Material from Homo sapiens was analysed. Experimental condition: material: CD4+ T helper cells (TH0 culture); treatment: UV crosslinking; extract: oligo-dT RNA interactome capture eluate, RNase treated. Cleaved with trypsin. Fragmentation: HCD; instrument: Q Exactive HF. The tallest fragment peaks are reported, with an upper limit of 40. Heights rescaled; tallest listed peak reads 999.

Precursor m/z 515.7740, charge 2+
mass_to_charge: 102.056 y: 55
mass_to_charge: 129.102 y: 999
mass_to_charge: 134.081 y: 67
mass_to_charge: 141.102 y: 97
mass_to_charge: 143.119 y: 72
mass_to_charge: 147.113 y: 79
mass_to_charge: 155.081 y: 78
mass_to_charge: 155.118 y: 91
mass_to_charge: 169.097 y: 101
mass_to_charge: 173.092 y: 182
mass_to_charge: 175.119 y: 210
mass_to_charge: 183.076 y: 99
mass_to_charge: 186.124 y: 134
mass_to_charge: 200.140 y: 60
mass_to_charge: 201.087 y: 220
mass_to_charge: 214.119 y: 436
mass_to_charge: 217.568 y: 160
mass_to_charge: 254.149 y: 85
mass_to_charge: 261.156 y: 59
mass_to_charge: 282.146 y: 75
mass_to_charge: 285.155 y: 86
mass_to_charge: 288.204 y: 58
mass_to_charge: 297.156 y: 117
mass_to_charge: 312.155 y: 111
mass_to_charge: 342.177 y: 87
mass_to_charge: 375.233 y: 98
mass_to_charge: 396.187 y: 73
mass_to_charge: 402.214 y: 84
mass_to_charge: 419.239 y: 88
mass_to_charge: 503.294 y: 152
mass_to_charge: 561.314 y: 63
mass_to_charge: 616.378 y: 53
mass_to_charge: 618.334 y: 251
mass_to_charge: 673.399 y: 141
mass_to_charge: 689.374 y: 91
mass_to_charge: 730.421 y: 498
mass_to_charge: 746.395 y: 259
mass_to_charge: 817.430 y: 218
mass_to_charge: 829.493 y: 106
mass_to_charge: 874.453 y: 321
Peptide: [Carbamidomethyl]-VGAGAGAAPFR (85%)
Backbone bonds with an ion: 8 of 10
From protein: RNA-binding protein 15 (RBM15, Q96T37)
Position in protein: 349-359
Taxon: Homo sapiens
Labelled peaks: 129.102 is a1, 141.102 is internal AP-CO, 169.097 is internal AP, 175.119 is y1, 186.124 is a2, 214.119 is b2, 285.155 is b3, 297.156 is internal GAAP, 342.177 is b4, 402.214 is y3-NH3, 419.239 is y3, 561.314 is y5, 618.334 is y6, 689.374 is y7, 746.395 is y8, 817.430 is y9, 874.453 is y10